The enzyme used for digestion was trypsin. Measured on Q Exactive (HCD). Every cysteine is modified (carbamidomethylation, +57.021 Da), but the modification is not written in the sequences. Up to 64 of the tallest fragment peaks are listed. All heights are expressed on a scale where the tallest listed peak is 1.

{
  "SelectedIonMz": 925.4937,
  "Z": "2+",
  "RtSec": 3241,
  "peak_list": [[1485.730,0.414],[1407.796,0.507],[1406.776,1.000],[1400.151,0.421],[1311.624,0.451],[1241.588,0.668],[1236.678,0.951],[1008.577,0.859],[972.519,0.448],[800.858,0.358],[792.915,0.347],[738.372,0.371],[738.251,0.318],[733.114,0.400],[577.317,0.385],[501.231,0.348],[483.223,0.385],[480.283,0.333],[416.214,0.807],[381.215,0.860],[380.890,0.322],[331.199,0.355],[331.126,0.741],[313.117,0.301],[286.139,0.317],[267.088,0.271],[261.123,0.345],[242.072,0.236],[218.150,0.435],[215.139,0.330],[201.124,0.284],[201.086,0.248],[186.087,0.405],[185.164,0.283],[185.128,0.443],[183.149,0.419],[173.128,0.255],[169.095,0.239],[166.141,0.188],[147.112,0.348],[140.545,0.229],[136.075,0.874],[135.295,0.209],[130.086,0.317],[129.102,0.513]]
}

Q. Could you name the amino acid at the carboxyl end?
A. K, that is, lysine.

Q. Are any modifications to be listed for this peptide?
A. No, nothing to report.

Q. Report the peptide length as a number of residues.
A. It has 19 residues.

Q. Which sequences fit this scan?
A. AGSDIGIDLGTASVLVYAK
Probability: 90%

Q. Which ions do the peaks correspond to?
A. 129.102 (y1-H2O), 130.086 (y1-NH3), 136.075 (immonium Y), 147.112 (y1), 201.124 (y2-NH3), 218.150 (y2), 286.139 (int DIG), 313.117 (b4-H2O), 331.126 (b4), 381.215 (y3), 480.283 (y4), 483.223 (b6-H2O), 501.231 (b6), 1008.577 (y10), 1236.678 (y12), 1406.776 (y14)

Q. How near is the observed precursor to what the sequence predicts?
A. Using the theoretical m/z of 925.4989, one obtains an error of -5.6 ppm.

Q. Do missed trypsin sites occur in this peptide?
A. Zero.

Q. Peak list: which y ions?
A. y1, y2, y3, y4, y10, y12 and y14.

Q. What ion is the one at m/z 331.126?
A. m/z 331.126 is labelled b4, which refers to the first 4 residues (AGSD), charge 1+.